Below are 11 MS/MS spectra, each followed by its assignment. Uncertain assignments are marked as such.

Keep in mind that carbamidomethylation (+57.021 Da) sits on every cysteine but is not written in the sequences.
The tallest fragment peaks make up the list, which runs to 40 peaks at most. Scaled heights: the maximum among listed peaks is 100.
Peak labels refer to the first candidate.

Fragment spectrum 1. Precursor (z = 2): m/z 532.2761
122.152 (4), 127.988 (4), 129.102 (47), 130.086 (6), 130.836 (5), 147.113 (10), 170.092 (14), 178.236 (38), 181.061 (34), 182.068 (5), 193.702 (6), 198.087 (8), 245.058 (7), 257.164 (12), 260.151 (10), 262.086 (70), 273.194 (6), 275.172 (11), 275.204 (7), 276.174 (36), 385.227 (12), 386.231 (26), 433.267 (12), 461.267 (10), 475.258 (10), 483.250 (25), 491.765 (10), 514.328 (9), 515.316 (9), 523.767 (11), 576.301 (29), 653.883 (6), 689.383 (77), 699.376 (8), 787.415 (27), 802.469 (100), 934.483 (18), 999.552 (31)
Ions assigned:
802.469: y7
689.383: y6
262.086: b2
129.102: y1-H2O
576.301: y5
523.767: precursor-NH3^2
475.258: y8^2
461.267: y4
147.113: y1
198.087: b2-CH4SO
245.058: b2-NH3
275.204: y2
130.086: y1-NH3
Candidates, best first:
1) NM(ox)LLDDAKK (confident)
Precursor mass error: -0.3 ppm
Observed mass: 1062.538 Da

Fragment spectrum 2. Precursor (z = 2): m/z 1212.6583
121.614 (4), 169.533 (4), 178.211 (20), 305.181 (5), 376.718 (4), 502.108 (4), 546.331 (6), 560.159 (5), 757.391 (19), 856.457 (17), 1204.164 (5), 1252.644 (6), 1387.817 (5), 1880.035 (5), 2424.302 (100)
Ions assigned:
757.391: b7
856.457: b8
1252.644: b12
546.331: y5
305.181: y3
1204.164: precursor-NH3^2
Candidates, best first:
1) AALRTEDVPLGEQTVAQVLQSAK (tentative)
Observed mass: 2423.302 Da

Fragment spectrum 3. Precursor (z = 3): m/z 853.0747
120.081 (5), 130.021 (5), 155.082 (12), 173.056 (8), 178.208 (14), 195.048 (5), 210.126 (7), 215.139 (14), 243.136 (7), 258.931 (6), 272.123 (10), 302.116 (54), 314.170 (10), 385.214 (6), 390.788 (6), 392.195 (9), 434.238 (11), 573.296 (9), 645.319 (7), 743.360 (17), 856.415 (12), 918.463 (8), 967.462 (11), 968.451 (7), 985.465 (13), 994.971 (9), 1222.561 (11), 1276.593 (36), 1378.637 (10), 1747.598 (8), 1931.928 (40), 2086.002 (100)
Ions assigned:
2086.002: y22
302.116: internal-PGM(ox)
1931.928: y20
1276.593: y13
985.465: y10
856.415: y9
155.082: internal-PG
967.462: y10-H2O
994.971: y21^2
573.296: y6
120.081: Imm-F
Candidates, best first:
1) GIPGM(ox)PGPPGISGFPGHEGPEGPQGSK (fairly confident)
Precursor mass error: -1.7 ppm
Observed mass: 2556.202 Da

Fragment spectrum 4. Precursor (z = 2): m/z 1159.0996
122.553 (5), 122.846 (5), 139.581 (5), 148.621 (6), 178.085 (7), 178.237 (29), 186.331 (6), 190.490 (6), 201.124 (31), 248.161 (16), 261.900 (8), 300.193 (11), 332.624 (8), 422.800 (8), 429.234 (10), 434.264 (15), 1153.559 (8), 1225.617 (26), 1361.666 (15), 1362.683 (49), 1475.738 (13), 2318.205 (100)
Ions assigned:
201.124: b2
248.161: y2
434.264: y4
1361.666: y12
300.193: b3
429.234: b4
1153.559: y10
Candidates, best first:
1) SLVESVDLLHAYDQAIESVTK (fairly confident)
Precursor mass error: -0.1 ppm
Observed mass: 2316.185 Da

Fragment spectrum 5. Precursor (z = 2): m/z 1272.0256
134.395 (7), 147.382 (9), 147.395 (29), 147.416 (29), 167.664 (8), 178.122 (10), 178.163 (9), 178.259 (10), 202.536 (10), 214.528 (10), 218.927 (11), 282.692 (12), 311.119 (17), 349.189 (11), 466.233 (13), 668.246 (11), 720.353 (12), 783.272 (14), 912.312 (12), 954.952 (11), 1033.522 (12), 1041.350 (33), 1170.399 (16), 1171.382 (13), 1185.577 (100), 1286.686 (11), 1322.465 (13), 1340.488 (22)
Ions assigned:
1185.577: y11
1041.350: b8
311.119: b2
1170.399: b9
783.272: b6
912.312: b7
720.353: y6
349.189: y3
668.246: b5
Candidates, best first:
1) (ac)-MHNQDDEEESTPGPVDNAWAMK (fairly confident)
Precursor mass error: -0.4 ppm
Observed mass: 2542.037 Da

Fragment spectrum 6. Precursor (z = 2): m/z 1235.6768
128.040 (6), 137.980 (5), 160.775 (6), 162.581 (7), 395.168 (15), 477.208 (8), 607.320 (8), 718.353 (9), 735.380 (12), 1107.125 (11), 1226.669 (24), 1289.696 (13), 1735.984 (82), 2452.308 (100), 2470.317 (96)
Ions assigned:
1735.984: y17
1226.669: precursor-H2O^2
395.168: b3
735.380: b6
1107.125: y21^2
718.353: b6-NH3
607.320: b5
477.208: b4-NH3
Candidates, best first:
1) QEHVLQPLHVTASALGLATETVR (tentative)
Observed mass: 2469.339 Da

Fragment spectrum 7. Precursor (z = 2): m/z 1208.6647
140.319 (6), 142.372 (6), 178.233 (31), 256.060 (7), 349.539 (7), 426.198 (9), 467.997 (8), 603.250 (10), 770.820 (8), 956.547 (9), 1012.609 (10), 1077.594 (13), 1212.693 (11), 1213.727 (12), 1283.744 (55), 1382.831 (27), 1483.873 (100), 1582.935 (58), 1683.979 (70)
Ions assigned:
1483.873: y15
1683.979: y17
1582.935: y16
1283.744: y13
1382.831: y14
1077.594: y21^2
1212.693: y12
1012.609: y10
603.250: b5-NH3
Candidates, best first:
1) YVQDNLTVTVASLGRPSIVNAAK (fairly confident)
Precursor mass error: +1.1 ppm
Observed mass: 2415.315 Da

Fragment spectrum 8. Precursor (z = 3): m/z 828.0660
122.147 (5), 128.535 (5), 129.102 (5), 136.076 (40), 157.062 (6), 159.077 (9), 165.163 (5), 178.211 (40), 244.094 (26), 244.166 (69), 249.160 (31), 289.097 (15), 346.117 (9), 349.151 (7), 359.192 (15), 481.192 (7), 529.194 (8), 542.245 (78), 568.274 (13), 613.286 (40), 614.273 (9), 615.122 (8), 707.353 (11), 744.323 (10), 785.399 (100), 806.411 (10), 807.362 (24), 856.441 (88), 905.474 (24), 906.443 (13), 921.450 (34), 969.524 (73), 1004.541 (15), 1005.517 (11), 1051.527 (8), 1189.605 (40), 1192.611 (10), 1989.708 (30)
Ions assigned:
785.399: y7
856.441: y8
542.245: internal-PDTID
969.524: y9
244.166: y2
136.076: Imm-Y
1189.605: y11
244.094: b2
807.362: b7
289.097: internal-CQ
359.192: y3
346.117: internal-CQG
529.194: b5-H2O
349.151: internal-QGY
129.102: y1-H2O
Candidates, best first:
1) NESSEIFVVCQGYIAPDTIDPK (fairly confident)
Precursor mass error: +1.1 ppm
Observed mass: 2481.176 Da

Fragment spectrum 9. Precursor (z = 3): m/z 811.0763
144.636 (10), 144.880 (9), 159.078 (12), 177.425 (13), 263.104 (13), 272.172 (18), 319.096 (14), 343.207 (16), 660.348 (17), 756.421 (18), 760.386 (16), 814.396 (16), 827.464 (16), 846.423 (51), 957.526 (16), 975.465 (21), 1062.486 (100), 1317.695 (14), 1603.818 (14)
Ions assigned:
1062.486: y10
846.423: y8
975.465: y9
272.172: y2
756.421: b7
660.348: y6
343.207: y3
827.464: b8
159.078: internal-SA
Candidates, best first:
1) KQLESAVAEISNVSEGEMSVAPR (fairly confident)
Precursor mass error: +0.4 ppm
Observed mass: 2430.207 Da

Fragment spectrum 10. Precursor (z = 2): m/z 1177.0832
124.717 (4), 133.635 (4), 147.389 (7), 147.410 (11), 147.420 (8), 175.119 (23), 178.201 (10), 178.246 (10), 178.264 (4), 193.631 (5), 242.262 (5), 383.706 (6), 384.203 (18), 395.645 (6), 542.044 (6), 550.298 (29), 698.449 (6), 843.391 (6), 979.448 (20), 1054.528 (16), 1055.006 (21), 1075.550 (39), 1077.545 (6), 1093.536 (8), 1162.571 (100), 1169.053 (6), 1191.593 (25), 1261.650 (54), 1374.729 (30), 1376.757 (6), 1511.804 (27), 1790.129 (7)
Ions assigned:
1162.571: y10
1261.650: y11
1075.550: y9
1374.729: y12
550.298: y4
1511.804: y13
1191.593: b10
175.119: y1
979.448: b8
384.203: b3
Candidates, best first:
1) FVHSENQHLVSPEALDFLDR (fairly confident)
Precursor mass error: +0.8 ppm
Observed mass: 2352.152 Da

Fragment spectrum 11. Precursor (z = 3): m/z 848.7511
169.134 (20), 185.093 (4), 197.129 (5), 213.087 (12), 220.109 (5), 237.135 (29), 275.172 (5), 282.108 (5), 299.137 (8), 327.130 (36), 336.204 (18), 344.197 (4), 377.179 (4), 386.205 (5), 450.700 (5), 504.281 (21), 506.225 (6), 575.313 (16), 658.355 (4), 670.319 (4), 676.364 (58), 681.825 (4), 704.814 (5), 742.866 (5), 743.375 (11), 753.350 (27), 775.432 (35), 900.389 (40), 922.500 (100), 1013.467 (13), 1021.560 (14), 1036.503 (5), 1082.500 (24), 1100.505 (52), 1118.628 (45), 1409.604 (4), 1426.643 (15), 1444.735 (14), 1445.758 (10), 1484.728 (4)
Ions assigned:
922.500: y8
676.364: y6
1100.505: b10
1118.628: y10
900.389: b8
327.130: internal-PDN
775.432: y7
237.135: b2
753.350: b7
1082.500: b10-H2O
504.281: y4
169.134: internal-PV-CO
336.204: b3
575.313: y5
1426.643: b13
1021.560: y9
1444.735: y13
1013.467: b9
213.087: internal-PD
704.814: b13-H2O^2
450.700: b8^2
275.172: y2
197.129: internal-PV
386.205: y3-NH3
1036.503: b10-CH4SO
1409.604: b13-NH3
658.355: y6-H2O
377.179: b7^2
344.197: internal-PVF
670.319: internal-PDNPVF
185.093: internal-SP
Candidates, best first:
1) VHVSTNDM(ox)LSPDNPVFVTATQQK (confident)
Precursor mass error: -0.4 ppm
Observed mass: 2543.231 Da

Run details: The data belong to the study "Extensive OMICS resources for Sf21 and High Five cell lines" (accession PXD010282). The study's record names Spodoptera frugiperda and Trichoplusia ni. Proteins were subjected to digestion with trypsin. The peak lists were processed by MaxQuant, which moves fragments of known charge to their 1+ m/z.